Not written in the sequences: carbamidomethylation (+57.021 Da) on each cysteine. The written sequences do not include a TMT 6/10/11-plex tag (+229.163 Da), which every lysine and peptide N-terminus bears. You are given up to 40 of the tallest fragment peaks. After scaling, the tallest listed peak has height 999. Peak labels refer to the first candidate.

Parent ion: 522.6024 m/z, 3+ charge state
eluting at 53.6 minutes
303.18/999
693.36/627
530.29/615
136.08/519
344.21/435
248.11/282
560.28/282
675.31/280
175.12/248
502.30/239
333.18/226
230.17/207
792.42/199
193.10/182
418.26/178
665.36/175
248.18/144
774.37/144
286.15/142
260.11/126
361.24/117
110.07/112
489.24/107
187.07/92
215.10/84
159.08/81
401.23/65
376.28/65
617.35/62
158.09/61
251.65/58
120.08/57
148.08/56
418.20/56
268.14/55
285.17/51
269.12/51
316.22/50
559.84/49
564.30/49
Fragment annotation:
| m/z | ion |
|---|---|
| 136.08 | Y immonium |
| 158.09 | y1-NH3 |
| 159.08 | internal DA-CO |
| 175.12 | y1 |
| 187.07 | internal DA |
| 215.10 | internal VD |
| 230.17 | intact tag |
| 285.17 | y2-H2O |
| 286.15 | y2-NH3 |
| 303.18 | y2 |
| 316.22 | a1 |
| 344.21 | b1 |
| 418.20 | y3 |
| 489.24 | y4 |
| 502.30 | a2 |
| 530.29 | b2 |
| 560.28 | y5 |
| 665.36 | a3 |
| 675.31 | y6 |
| 693.36 | b3 |
| 774.37 | y7 |
| 792.42 | b4 |
Top candidate: NWYVVDAADQR
Confidence: confident
Alternative assignments: none
Mods: only the fixed ones; Molecular formula: C67[13C]4H105N18[15N]O21; Theoretical neutral mass: 1564.7837 Da; Bonds covered: 10 of 10; From protein: Large ribosomal subunit protein uL13 (rplM, Q31L33); Position in protein: 15-25; Organism: Synechococcus elongatus; Stretches of unproven order: none

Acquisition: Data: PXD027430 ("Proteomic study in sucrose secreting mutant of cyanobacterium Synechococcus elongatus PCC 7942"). Biological source: Synechococcus elongatus PCC 7942 = FACHB-805. Sample conditions: strain: PCC 7942. Enzyme used for proteolysis: trypsin. The instrument in this experiment was Q Exactive HF.